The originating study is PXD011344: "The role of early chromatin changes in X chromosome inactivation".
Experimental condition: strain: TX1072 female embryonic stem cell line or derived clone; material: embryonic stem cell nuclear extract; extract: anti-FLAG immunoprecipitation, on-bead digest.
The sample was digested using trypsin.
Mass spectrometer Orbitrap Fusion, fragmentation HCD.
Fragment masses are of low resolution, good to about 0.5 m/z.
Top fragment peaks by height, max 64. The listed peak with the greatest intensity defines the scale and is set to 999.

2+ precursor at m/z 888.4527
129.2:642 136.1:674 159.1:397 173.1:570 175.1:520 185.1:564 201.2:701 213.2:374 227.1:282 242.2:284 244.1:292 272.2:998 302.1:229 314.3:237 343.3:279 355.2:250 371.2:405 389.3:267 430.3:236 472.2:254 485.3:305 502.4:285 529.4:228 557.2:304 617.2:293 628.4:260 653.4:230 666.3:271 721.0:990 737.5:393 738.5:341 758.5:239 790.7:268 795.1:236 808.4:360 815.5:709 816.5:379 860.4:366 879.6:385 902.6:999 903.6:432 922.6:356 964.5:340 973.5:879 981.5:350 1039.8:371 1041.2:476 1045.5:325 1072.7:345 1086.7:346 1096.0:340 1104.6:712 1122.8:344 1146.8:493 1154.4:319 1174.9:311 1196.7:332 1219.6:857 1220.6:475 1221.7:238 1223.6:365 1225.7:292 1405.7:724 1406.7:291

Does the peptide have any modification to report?
No reportable modification.

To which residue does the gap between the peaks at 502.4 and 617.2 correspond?
Measured gap 114.8 versus residue mass 115.0: a match to aspartate (D).

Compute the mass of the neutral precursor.
Applying (m/z − 1.00728) × 2 yields 1774.891 Da.

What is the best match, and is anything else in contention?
{"SIAVWDMASPTDITLR": "99%"}

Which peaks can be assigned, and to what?
immonium W = 159.1 | a2 = 173.1 | y1 = 175.1 | b2 = 201.2 | a3 = 244.1 | b3 = 272.2 | a4 = 343.3 | b4 = 371.2 | y3 = 389.3 | y4 = 502.4 | a5 = 529.4 | b5 = 557.2 | y5 = 617.2 | y7 = 815.5 | y7 iso1 = 816.5 | parent-H2O²⁺ = 879.6 | y8 = 902.6 | y8 iso1 = 903.6 | y9 = 973.5 | y10 = 1104.6 | y11 = 1219.6 | y11 iso1 = 1220.6 | y12 = 1405.7 | y12 iso1 = 1406.7

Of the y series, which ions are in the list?
y1, y3, y4, y5, y7, y8, y9, y10, y11 and y12.

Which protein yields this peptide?
F-box/WD repeat-containing protein 1A (Btrc, Q3ULA2), residues 404 to 419.

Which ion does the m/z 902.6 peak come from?
m/z 902.6, ion y8, the last 8 residues (SPTDITLR), charge 1+.